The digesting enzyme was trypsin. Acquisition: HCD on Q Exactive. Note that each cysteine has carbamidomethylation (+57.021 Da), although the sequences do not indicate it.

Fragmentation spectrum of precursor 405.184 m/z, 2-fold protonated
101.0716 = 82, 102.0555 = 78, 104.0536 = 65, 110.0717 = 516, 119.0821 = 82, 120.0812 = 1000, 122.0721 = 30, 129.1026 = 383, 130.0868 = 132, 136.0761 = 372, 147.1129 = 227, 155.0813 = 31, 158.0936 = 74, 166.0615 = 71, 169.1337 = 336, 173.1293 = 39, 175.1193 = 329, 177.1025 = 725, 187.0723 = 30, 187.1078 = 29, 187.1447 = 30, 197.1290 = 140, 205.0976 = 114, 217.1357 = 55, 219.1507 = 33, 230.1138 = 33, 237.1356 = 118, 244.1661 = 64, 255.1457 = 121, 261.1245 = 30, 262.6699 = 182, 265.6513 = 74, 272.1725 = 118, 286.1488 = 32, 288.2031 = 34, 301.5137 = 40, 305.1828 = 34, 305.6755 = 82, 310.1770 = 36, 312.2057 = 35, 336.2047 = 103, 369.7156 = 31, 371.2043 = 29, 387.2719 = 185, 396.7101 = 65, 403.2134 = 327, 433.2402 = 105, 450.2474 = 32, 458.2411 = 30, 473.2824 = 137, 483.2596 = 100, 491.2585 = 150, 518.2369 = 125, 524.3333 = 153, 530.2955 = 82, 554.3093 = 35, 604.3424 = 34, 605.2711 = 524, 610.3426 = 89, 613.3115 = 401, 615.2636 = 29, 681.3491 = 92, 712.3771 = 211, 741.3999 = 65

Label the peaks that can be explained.
| m/z | ion |
|---|---|
| 175.1193 | y1 +R |
| 272.1725 | y2 +P |
| 403.2134 | y3 +M |
| 518.2369 | y4 +D |
| 605.2711 | y5 +S |
| 205.0976 | b2 +GF |
| 158.0936 | y1-NH3 |
| 255.1457 | y2-NH3 |
| 177.1025 | a2 |
| 104.0536 | immonium M |
| 120.0812 | immonium F |

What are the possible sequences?
GFSDMPR
Confidence in the match: probable
Other possibilities: none found

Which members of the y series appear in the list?
y1, y2, y3, y4 and y5.

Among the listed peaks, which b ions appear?
b2.

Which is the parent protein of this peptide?
RRM domain-containing protein (RCJMB04_21b18, Q5F3D2, Gallus gallus), residues 100 to 106 (not unique: other genes encoding it, 1).

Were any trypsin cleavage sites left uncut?
Count: 0.